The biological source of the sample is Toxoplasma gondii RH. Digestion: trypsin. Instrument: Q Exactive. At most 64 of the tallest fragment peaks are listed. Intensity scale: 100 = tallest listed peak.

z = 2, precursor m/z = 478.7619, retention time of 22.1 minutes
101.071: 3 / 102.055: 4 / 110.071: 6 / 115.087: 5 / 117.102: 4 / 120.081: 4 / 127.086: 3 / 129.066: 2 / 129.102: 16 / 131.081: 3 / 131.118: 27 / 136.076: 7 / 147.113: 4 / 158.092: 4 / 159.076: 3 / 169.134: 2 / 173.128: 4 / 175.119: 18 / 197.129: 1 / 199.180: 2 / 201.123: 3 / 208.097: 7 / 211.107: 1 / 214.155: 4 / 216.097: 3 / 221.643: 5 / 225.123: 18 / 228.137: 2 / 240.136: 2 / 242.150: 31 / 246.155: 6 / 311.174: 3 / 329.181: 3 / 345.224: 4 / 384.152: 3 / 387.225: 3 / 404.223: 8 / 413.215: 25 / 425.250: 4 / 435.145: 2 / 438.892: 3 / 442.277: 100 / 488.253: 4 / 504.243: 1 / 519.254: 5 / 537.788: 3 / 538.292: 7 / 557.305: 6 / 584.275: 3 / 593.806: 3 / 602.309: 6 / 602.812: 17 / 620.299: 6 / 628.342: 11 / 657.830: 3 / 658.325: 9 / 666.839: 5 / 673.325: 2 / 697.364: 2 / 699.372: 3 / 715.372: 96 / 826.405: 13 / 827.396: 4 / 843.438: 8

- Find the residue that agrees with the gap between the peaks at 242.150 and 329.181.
  The spacing of 87.031 matches serine (S), whose residue mass is 87.032.

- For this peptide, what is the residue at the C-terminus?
  Arginine, written R.

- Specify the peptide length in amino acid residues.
  It has 9 residues.

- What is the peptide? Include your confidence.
  IQSADPVAR [high]

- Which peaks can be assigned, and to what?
  101.07 immonium Q; 131.08 int. SA-CO; 158.09 y1-NH3; 159.08 int. SA; 169.13 int. PV-CO; 175.12 y1; 197.13 int. PV; 214.16 a2; 216.10 int. QS; 221.64 y4^2; 225.12 b2-NH3; 242.15 b2; 246.16 y2; 311.17 b3-H2O; 329.18 b3; 345.22 y3; 413.22 y8-H2O^2; 425.25 y4-NH3; 442.28 y4; 557.31 y5; 628.34 y6; 697.36 y7-H2O; 715.37 y7; 826.41 y8-NH3; 843.44 y8

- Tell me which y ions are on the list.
  y1, y2, y3, y4, y5, y6, y7 and y8.

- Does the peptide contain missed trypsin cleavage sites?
  None.

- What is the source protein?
  DNA-directed RNA polymerase II RPB5 (BN1205_090710, B9PN94), residues 168 to 176.